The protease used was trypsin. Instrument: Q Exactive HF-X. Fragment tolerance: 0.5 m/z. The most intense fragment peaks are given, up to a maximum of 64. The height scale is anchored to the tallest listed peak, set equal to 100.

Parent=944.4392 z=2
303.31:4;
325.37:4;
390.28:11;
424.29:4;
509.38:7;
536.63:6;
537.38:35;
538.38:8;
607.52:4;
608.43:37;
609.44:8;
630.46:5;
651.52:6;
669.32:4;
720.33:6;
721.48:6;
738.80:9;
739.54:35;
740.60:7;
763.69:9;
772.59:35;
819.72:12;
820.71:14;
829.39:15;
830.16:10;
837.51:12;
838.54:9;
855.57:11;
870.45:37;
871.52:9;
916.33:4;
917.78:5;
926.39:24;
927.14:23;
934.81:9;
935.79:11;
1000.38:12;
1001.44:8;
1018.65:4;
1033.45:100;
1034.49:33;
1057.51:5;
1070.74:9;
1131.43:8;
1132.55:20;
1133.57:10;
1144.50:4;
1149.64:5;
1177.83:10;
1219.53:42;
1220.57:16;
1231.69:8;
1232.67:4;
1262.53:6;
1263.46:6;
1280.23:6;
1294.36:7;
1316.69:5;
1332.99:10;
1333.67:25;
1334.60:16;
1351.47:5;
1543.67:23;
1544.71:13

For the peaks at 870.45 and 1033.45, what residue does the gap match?
They sit 163.00 apart, and that matches tyrosine (Y) (residue mass 163.06).

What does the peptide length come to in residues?
The peptide is 17 residues long.

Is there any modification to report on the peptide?
Negative.

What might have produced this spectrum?
ETNPLNSVYMMAFSGAR 99%

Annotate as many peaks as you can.
1033.45 -> y9, 1219.53 -> y11, 870.45 -> y8, 608.43 -> y6, 772.59 -> y14 2+, 537.38 -> y5, 739.54 -> y7, 1034.49 -> y9 isotope, 1333.67 -> y12, 1543.67 -> y14, 1132.55 -> y10, 1220.57 -> y11 isotope, 829.39 -> y15 2+, 1544.71 -> y14 isotope, 837.51 -> b8-H2O, 1000.38 -> b9-H2O, 935.79 -> prec-H2O 2+, 390.28 -> y4, 855.57 -> b8, 1133.57 -> y10 isotope, 871.52 -> y8 isotope, 1001.44 -> b9-H2O isotope, 1131.43 -> b10-H2O, 609.44 -> y6 isotope, 740.60 -> y7 isotope, 1263.46 -> b11-NH3, 1262.53 -> b11-H2O, 651.52 -> b6-H2O, 1316.69 -> y12-NH3, 1351.47 -> b12, 1149.64 -> b10, 303.31 -> y3, 669.32 -> b6, 424.29 -> b4-H2O, 1018.65 -> b9